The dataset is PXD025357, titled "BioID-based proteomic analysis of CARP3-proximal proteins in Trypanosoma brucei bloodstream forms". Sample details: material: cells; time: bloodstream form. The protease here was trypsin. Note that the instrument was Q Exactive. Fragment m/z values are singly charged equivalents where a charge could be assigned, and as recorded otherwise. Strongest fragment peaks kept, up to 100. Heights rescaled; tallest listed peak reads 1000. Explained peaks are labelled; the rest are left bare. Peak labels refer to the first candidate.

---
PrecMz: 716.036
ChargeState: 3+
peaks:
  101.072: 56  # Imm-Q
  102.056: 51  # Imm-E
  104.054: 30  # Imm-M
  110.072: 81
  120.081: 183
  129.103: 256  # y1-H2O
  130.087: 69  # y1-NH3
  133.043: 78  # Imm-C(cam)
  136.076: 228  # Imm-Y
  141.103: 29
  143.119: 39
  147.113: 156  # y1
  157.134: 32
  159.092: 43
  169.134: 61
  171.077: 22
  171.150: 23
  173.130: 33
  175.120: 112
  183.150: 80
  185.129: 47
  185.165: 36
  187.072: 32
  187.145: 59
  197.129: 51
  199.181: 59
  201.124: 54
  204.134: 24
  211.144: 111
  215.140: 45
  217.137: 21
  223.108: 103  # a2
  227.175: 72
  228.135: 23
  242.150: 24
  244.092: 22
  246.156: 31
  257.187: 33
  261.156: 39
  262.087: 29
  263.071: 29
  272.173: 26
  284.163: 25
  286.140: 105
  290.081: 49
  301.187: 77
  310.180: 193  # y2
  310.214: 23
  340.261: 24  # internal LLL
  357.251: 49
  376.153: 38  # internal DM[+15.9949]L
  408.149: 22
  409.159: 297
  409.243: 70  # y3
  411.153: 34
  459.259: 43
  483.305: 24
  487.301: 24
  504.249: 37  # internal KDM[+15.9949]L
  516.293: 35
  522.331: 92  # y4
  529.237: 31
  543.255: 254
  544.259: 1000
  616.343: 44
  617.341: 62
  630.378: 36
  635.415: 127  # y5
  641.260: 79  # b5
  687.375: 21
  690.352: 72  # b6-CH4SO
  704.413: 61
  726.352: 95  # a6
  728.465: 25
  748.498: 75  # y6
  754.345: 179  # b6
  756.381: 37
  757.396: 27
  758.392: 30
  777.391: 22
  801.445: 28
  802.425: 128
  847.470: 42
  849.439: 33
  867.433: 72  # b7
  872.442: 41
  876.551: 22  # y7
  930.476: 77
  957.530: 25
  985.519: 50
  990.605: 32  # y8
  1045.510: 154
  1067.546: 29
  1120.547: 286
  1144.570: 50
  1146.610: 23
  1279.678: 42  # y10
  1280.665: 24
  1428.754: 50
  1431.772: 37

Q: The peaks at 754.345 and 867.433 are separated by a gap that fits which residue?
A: Observed 113.088, residue mass 113.084, matched to leucine or isoleucine (L/I).

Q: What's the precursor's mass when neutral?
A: 2145.086 Da, obtained as 3 × (m/z − 1.00728).

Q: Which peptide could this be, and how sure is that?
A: SYKDM[+15.9949]LIC[+57.0215]ENQLLLVYK - 0.99

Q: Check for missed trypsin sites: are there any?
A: Yes; the enzyme missed 1, after K3.